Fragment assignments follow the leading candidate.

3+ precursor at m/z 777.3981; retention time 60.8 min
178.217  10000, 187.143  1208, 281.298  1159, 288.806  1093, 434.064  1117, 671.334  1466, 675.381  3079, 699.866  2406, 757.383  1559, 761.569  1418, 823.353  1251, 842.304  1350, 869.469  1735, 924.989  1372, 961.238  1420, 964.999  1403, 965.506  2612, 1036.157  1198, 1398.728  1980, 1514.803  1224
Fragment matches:
a2 187.143
y6 675.381
y13 2+ 699.866
y14 2+ 757.383
y8 869.469
y13 1398.728
Peptide call: LTSTATK[+114.0429]DPEGFVGHPVNAFK
ID confidence: weak, 60%
Measured neutral mass: 2329.172 Da

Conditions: In terms of species, the sample is from Homo sapiens. Sample details: strain: HEK293T; material: cells; genotype: mysterin RZ finger mutant (H4509A) overexpression; extract: K-ε-GG ubiquitin remnant peptide enrichment. The digesting enzyme was trypsin. Data were collected with HCD fragmentation on Orbitrap Fusion Lumos.